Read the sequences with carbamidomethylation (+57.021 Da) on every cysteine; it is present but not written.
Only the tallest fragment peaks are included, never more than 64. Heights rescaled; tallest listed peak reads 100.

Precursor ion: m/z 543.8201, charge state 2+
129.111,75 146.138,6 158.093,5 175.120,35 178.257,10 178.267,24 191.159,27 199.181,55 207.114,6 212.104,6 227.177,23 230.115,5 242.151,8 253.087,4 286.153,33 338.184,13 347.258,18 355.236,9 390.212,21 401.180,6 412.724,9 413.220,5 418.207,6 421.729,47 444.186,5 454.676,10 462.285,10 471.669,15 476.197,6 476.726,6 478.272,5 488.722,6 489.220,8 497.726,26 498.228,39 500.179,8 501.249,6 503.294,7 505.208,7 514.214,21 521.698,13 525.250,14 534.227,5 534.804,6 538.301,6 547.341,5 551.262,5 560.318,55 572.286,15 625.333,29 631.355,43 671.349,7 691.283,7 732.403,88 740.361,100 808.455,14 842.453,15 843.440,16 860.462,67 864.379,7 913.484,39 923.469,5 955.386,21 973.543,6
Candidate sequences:
1. LLQTAGINTR - 99%
Modifications: none
Calculated monoisotopic mass: 1085.6193 Da
Precursor error: +5.8 ppm
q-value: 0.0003
Protein match: Cystathionine beta-lyase protein (metC, Q2K901)
Order not shown by the fragments: N8-T9
Explained peaks:
- y7, 732.403
- y8, 860.462
- a2, 199.181
- y5, 560.318
- y8-18^2, 421.729
- y6, 631.355
- y1, 175.120
- b2, 227.177
- y3, 390.212
- y8-17, 843.440
- y8-18, 842.453
- b3, 355.236
- internal LQ, 242.151
- y4, 503.294
- internal QT-18, 212.104
- y9, 973.543
- y9-18^2, 478.272
- y1-17, 158.093
- internal QT, 230.115

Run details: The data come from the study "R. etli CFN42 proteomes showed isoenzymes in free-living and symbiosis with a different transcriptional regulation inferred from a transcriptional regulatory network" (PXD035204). Source organism: Rhizobium etli CFN 42. Experimental condition: strain: CFN42; material: bacteroids from root nodules; setting: symbiosis with Phaseolus vulgaris; time: 18 days post-inoculation. The enzyme used for digestion was trypsin. Data were collected with HCD fragmentation on LTQ.